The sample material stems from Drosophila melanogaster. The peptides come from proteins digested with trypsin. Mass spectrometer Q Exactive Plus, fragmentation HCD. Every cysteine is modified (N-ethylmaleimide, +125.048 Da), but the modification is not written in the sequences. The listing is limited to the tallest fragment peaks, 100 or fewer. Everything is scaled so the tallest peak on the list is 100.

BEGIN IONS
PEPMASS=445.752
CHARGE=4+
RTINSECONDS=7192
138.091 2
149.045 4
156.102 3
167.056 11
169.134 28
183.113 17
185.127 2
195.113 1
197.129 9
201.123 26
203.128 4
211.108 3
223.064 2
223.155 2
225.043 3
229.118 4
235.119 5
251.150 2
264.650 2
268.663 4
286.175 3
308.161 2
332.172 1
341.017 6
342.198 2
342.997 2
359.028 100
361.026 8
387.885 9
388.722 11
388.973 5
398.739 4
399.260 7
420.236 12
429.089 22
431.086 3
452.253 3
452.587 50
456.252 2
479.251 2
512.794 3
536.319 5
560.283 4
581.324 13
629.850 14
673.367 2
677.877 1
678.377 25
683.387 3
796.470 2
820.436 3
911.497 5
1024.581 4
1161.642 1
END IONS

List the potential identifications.
EVPVPPHIDIFHLTR(+10.01) (firm, 99%)

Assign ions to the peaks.
- internal-VP-CO, 169.13
- y1, 185.13
- internal-PP, 195.11
- internal-VP, 197.13
- a2, 201.12
- b2-H2O, 211.11
- internal-HI-CO, 223.16
- b2, 229.12
- internal-PH, 235.12
- internal-HI, 251.15
- y4++, 268.66
- y2, 286.18
- b3-H2O, 308.16
- internal-PPH, 332.17
- y5++, 342.20
- y9+++, 387.89
- y13++++, 388.72
- y13++++ isotope, 388.97
- y6++, 398.74
- y3, 399.26
- y10+++, 420.24
- y11+++, 452.59
- y7++, 456.25
- y8++, 512.79
- y4, 536.32
- internal-PPHID, 560.28
- y9++, 581.32
- y10++, 629.85
- internal-PPHIDI, 673.37
- y11++, 678.38
- y5, 683.39
- y6, 796.47
- y7, 911.50
- y8, 1024.58
- y9, 1161.64